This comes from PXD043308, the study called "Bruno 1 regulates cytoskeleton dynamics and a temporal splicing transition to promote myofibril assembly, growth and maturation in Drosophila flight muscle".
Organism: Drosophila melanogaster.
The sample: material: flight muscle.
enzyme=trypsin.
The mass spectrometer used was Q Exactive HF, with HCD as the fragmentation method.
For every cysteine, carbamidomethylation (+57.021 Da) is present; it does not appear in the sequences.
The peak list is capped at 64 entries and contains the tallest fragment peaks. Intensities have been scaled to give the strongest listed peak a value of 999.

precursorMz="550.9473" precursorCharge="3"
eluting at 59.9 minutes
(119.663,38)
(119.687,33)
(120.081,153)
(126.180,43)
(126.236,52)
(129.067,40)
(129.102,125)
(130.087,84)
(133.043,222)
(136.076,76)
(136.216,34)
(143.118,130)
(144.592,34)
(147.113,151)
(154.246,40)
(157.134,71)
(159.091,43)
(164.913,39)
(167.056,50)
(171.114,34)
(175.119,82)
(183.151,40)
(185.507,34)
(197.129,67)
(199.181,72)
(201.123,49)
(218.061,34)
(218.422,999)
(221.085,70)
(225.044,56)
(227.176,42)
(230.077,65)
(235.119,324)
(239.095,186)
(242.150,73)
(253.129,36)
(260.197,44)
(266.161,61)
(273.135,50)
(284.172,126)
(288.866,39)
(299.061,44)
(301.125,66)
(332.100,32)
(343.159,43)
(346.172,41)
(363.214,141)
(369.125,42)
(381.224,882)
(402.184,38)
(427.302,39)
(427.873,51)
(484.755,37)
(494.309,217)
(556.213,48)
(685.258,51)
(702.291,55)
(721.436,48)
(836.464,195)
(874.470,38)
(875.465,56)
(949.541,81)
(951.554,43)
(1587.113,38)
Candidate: AGLCGNELDNLLPHK, probability 99%
Mods: only the fixed ones; Chemical formula: C70H115N21O23S; Share of listed intensity explained: 42%; Backbone bonds with an ion: 10 of 14; From protein: Glucose-6-phosphate isomerase (Pgi, P52029); Location: 456-470
Ion assignments:
ion	m/z
b2	129.067
y1-18	129.102
y1-17	130.087
Imm-C(cam)	133.043
y1	147.113
b3	242.150
y2-18	266.161
y2	284.172
internal-CGN	332.100
internal-LDN	343.159
y3-18	363.214
y3	381.224
b4	402.184
y4	494.309
b7-17	685.258
b7	702.291
y6	721.436
y7	836.464
y8	949.541